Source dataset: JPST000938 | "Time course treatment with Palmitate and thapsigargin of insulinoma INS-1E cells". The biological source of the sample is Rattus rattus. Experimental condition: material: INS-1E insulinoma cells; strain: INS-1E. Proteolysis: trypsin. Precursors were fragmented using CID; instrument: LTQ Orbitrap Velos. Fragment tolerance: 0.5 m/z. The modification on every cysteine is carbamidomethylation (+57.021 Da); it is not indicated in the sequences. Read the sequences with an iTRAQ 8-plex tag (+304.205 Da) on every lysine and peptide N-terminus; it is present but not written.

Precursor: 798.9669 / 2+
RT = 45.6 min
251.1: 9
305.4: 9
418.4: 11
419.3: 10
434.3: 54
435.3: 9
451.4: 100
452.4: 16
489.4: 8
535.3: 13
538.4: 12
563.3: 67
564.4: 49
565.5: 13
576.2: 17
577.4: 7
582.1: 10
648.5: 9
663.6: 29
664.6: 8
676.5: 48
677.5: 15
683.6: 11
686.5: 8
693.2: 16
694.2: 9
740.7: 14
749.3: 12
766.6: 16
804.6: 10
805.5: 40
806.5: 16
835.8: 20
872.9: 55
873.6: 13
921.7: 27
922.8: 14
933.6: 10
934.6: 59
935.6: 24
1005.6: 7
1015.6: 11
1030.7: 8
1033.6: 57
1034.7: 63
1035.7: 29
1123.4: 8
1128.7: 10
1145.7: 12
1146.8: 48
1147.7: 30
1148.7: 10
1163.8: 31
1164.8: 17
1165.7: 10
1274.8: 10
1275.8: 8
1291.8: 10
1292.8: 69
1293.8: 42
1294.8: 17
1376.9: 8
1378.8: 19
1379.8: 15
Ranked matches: {"EELEEVIK": "tentative, 50%", "EEIEEVLK": "tentative, 50%"}
Neutral mass: 1595.919 Da
Peaks accounted for for the leading candidate:
- b1, 434.3
- b1+i, 435.3
- y1, 451.4
- y1+i, 452.4
- a2, 535.3
- b2, 563.3
- a3, 648.5
- y3, 663.6
- y3+i, 664.6
- b3, 676.5
- b3+i, 677.5
- b4, 805.5
- b4+i, 806.5
- y5, 921.7
- y5+i, 922.8
- b5, 934.6
- b5+i, 935.6
- a6, 1005.6
- b6-H2O, 1015.6
- b6, 1033.6
- y6, 1034.7
- y6+i, 1035.7
- b7-H2O, 1128.7
- y7-H2O, 1145.7
- b7, 1146.8
- b7+i, 1147.7
- y7, 1163.8
- y7+i, 1164.8